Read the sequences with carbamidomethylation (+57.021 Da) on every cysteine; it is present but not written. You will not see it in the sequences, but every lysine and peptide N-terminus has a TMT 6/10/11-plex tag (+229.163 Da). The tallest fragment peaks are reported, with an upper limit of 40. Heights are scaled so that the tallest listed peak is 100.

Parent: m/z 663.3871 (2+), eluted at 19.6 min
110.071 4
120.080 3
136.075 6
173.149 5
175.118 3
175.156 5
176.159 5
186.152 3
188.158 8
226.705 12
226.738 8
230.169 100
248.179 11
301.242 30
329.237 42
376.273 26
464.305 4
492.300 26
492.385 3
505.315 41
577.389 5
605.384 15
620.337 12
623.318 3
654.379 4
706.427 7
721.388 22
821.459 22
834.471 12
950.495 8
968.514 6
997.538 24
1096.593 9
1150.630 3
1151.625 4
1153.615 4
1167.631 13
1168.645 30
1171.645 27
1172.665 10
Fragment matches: 376.273 = y1 +K; 505.315 = y2 +E; 620.337 = y3 +D; 721.388 = y4 +T; 834.471 = y5 +L; 997.538 = y6 +Y; 329.237 = b1 +V; 492.300 = b2 +Y; 605.384 = b3 +L; 706.427 = b4 +T; 821.459 = b5 +D; 950.495 = b6 +E; 301.242 = a1; 464.305 = a2; 577.389 = a3; 654.379 = precursor-18^2; 136.075 = immonium Y; 230.169 = cleaved tag
Plausible peptides:
#1 VYLTDEK, very high, 99%
Formula: C55[13C]8H102N10[15N]2O18; Theoretical neutral mass: 1324.7644 Da; Precursor mass error: -3.6 ppm; Matched intensity: 69%; Backbone bonds with an ion: 6 of 6; Measured neutral mass: 1324.760 Da

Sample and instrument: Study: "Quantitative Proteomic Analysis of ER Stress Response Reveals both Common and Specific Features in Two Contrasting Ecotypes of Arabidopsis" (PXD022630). Derived from Arabidopsis thaliana. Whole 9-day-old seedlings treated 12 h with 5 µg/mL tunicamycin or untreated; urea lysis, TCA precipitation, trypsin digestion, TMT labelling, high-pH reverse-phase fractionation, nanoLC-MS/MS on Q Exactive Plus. The sample: material: whole seedlings. The protein sample was treated with trypsin for digestion. Fragmentation by HCD.